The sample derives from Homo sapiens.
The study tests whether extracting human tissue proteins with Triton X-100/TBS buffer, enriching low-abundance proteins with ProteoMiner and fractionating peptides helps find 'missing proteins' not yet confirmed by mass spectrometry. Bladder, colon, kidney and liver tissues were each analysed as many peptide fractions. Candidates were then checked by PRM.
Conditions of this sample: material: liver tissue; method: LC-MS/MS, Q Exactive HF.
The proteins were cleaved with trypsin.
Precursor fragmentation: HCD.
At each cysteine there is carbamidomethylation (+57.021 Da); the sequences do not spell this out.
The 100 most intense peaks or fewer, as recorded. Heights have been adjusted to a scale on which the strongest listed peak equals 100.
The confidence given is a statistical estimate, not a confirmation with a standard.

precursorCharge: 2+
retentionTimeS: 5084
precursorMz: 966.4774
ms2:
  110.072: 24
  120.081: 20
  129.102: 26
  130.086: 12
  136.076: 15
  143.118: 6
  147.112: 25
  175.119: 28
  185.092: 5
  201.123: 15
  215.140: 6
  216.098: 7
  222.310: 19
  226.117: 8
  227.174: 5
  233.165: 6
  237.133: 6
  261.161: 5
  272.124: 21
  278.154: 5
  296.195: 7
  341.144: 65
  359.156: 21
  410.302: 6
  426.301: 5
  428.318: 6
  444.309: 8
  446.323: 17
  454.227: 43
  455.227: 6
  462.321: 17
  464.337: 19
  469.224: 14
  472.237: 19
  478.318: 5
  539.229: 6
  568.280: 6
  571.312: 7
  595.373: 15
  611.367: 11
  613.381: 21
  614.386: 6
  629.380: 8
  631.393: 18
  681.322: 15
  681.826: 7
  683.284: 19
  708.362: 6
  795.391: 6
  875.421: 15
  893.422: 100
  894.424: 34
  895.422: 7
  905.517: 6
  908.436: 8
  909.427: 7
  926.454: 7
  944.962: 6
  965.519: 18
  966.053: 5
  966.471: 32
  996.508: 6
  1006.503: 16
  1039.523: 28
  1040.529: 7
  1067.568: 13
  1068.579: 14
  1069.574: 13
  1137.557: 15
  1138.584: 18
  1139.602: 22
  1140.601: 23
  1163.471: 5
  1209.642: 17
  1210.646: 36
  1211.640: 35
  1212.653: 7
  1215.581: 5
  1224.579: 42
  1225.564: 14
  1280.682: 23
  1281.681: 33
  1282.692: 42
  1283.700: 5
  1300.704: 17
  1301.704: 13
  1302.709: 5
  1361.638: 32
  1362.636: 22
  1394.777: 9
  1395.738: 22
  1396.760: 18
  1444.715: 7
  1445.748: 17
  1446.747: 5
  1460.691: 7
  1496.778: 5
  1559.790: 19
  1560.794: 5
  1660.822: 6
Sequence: (carb)-DISLVHSMIPLGSCTMK
Conf.: firm, 99%
Formula: C81H138N22O26S3
Cleavages seen: 12 of 16
Protein match: Glycine dehydrogenase (decarboxylating), mitochondrial (GLDC, P23378)
Taxon: Homo sapiens
Measured neutral mass: 1930.940 Da
Residues the ladder does not order: D1-I2, P10-L11, G12-S13, C14-T15
Peak annotations: 110.072: H immonium, 129.102: y1-H2O, 130.086: y1-NH3, 147.112: y1, 201.123: internal-IS, 237.133: internal-VH, 272.124: b2, 278.154: y2, 341.144: b3-H2O, 359.156: b3, 454.227: b4-H2O, 455.227: b4-H2O isotope, 469.224: internal-HSMI, 472.237: b4, 539.229: y4, 571.312: b5, 681.322: y12++, 681.826: y12++ isotope, 683.284: y6, 708.362: b6, 795.391: b7, 875.421: y8-H2O, 893.422: y8, 894.424: y8 isotope, 895.422: y8 2nd isotope, 908.436: b8-H2O, 966.471: p++, 1006.503: y9, 1039.523: b9, 1040.529: b9 isotope, 1137.557: y10, 1224.579: y11, 1361.638: y12, 1362.636: y12 isotope, 1460.691: y13, 1660.822: y15